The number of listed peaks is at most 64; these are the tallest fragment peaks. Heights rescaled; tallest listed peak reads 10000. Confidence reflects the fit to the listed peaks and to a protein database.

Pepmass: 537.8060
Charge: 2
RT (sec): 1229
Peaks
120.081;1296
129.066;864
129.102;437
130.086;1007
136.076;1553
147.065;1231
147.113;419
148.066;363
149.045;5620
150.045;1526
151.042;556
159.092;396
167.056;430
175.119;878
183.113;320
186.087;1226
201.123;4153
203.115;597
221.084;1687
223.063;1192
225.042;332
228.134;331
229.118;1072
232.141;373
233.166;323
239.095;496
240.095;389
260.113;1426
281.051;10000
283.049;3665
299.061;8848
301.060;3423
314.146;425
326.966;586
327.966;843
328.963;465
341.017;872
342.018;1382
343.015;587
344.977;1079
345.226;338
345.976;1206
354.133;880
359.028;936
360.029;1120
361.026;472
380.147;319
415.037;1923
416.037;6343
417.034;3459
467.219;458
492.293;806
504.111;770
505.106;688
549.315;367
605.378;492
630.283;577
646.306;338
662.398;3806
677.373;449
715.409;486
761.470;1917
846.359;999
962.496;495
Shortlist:
1) GAGQVGLFLGR (confidence 90%)
Molecular formula: C48H79N15O13; Theoretical neutral mass: 1073.5982 Da; Precursor mass error: -0.7 ppm; Cleavages seen: 9 of 10; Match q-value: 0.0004; Neutral mass: 1073.597 Da; Order not shown by the fragments: G1-A2
Peaks accounted for:
- immonium F, 120.081
- b2, 129.066
- y1, 175.119
- b3, 186.087
- y2, 232.141
- b4, 314.146
- y3, 345.226
- y4, 492.293
- y5, 605.378
- y6, 662.398
- y7, 761.470

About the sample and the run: The enzyme used for digestion was trypsin. Instrument: Q Exactive HF, HCD.